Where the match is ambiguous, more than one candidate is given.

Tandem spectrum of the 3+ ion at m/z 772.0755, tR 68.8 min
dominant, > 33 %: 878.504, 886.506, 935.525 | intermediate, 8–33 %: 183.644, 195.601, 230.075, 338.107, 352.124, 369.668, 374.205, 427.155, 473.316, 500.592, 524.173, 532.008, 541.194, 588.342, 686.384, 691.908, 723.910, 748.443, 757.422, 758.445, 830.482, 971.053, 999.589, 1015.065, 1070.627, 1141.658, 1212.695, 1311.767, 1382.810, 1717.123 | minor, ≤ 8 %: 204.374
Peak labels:
m/z 473.316: y4
m/z 588.342: y5 +D
m/z 758.445: y7 +GL
m/z 886.506: y9 +GA
m/z 999.589: y10 +L
m/z 1070.627: y11 +A
m/z 1141.658: y12 +A
m/z 1212.695: y13 +A
m/z 1311.767: y14 +V
m/z 1382.810: y15 +A
m/z 691.908: y15^2+
m/z 748.443: y16^2+ +L
m/z 878.504: y18^2+ +PY
m/z 935.525: y19^2+ +N
m/z 971.053: y20^2+ +A
m/z 230.075: b3 +GGD
m/z 427.155: b6-H2O
m/z 541.194: b7-H2O
m/z 374.205: internal-PYL
Proposed peptide: GGDGSANPYLAVAAALGAGLDGIKR
Confidence: confident, 99%
Calculated monoisotopic mass: 2313.2077 Da
Error: -1.3 ppm
Matched intensity: 73%
Bond coverage: 15 of 24
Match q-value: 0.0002
Source protein: Glutamine synthetase, type III (glnT, A0R5P1)
Position in protein: 336-360

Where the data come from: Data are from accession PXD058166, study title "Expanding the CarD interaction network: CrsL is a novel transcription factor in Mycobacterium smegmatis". Taxon: Mycolicibacterium smegmatis. FLAG pull-downs were used to find interaction partners of the essential transcription factor CarD and of ApeB in Mycobacterium smegmatis. Eluates from CarD-FLAG, ApeB-FLAG and untagged wild-type strains were analysed at exponential and stationary growth phase, one run each. Recorded for this sample: material: cells; genotype: CarD-FLAG; treatment: anhydrotetracycline induction; dose: 1 ng/mL anhydrotetracycline; time: stationary phase (24 h); medium: Middlebrook 7H9 with 0.2% glycerol and 0.05% Tween 80; extract: anti-FLAG immunoprecipitation eluate. Protease used: trypsin. Acquisition: HCD on Orbitrap Fusion Lumos.